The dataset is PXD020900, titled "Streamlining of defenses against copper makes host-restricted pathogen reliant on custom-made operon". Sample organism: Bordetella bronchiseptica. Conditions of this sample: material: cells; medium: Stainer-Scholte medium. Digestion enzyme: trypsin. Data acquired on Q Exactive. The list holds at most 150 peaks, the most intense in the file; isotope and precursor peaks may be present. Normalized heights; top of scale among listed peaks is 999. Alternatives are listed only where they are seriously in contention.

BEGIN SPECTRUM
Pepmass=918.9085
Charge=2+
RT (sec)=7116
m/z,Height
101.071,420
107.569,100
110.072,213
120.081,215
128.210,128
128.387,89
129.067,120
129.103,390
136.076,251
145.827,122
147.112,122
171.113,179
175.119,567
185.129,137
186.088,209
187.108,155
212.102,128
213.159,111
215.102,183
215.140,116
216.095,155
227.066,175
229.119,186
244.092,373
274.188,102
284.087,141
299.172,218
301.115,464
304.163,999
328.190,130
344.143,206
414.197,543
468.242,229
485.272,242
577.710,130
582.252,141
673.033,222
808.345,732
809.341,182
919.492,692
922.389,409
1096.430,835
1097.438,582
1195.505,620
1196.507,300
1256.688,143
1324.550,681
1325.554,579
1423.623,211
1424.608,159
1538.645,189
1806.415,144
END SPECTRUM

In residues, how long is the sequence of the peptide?
Length: 15 residues.

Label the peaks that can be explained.
y(1) +R 175.119; y(2) +E 304.163; y(4) +YD 582.252; y(6) +PE 808.345; y(7) +N 922.389; y(8) +C(+71.04) 1096.430; y(9) +V 1195.505; y(10) +E 1324.550; y(11) +V 1423.623; y(12) +D 1538.645; b(2) +LG 171.113; b(3) +Q 299.172; b(4) +D 414.197; GQ internal 186.088; DV-CO internal 187.108; NP internal 212.102; DV internal 215.102; VE internal 229.119; QD internal 244.092; GQD internal 301.115; VEV internal 328.190; DVE internal 344.143; Q immonium 101.071; Y immonium 136.076; y(8) M+1 1097.438; y(9) M+1 1196.507; y(10) M+1 1325.554

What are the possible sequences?
LGQDVEVC(+71.04)NPEYDER
Probability: 90%

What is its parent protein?
Phosphate acetyl/butyryl transferase (L490_0684, A0ABR4RK67), residues 496 to 510.

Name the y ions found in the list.
y1, y2, y4, y6, y7, y8, y9, y10, y11 and y12.